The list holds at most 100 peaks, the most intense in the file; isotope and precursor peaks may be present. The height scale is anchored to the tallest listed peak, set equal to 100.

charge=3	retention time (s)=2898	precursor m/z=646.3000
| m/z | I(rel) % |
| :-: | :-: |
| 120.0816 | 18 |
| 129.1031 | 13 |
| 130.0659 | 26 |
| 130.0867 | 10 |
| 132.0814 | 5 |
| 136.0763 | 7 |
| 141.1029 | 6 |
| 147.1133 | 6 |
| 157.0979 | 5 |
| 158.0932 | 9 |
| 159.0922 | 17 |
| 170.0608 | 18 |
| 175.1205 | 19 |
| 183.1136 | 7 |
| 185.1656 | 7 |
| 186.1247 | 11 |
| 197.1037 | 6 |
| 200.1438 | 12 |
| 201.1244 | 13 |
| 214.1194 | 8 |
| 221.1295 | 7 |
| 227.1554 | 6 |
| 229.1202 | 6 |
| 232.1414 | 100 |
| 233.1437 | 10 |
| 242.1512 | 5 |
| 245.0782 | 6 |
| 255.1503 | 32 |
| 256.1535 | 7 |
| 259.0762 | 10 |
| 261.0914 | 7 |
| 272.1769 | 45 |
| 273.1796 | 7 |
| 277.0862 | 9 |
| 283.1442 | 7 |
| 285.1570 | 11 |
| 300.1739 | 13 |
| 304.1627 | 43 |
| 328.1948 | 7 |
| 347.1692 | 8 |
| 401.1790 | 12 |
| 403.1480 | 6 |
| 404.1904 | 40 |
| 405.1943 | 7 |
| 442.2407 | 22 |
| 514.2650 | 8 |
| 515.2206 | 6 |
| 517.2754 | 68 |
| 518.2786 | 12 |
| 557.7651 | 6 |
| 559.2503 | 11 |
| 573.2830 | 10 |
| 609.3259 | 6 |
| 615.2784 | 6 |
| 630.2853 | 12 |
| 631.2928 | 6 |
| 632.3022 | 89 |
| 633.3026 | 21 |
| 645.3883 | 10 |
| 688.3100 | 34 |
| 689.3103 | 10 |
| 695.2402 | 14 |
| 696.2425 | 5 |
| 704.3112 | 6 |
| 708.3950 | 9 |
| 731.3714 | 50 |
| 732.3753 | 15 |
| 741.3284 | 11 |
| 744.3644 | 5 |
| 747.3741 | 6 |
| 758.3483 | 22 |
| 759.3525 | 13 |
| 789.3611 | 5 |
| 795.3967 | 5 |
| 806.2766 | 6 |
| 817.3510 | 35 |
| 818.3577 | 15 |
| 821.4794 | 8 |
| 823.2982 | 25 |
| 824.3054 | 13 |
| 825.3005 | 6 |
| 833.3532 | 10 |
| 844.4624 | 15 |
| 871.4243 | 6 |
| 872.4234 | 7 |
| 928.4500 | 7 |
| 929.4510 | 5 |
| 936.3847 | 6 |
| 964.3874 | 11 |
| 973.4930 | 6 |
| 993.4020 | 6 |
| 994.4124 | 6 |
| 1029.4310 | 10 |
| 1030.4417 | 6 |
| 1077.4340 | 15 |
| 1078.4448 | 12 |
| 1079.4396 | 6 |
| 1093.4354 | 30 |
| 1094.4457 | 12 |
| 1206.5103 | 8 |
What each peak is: y1-17 at 158.0932, y1 at 175.1205, b2-17 at 197.1037, int. LD-28 at 201.1244, int. LD at 229.1202, y2 at 232.1414, y2 M+1 at 233.1437, int. DE at 245.0782, int. EM(+15.99)-18 at 259.0762, int. EM(+15.99) at 277.0862, y3 at 347.1692, y4 at 404.1904, y4 M+1 at 405.1943, b4 at 442.2407, y5 at 517.2754, y5 M+1 at 518.2786, b5 at 573.2830, y6-17 at 615.2784, y6 at 632.3022, y6 M+1 at 633.3026, b6 at 688.3100, b6 M+1 at 689.3103, y7 at 731.3714, y7 M+1 at 732.3753, b13-18^2 at 758.3483, a7 at 789.3611, b7 at 817.3510, b7 M+1 at 818.3577, y8 at 844.4624, b8 at 964.3874, y9 at 973.4930, b9-64 at 1029.4310, b9-64 M+1 at 1030.4417, b9 at 1093.4354, b9 M+1 at 1094.4457, b10 at 1206.5103
Sequences that fit:
- GRLDMDEM(+15.99)ELVDLGDGR	confident, 99%
Elemental formula: C77H129N23O31S2 | Theoretical neutral mass: 1935.8666 Da | Mass error: +6.0 ppm | Intensity explained: 53% | Bond coverage: 13 of 16 | Organism: Homo sapiens | Neutral mass: 1935.878 Da | Order not shown by the fragments: G1-D4

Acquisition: Sample: Homo sapiens. Digestion protease: trypsin. Acquired with HCD fragmentation.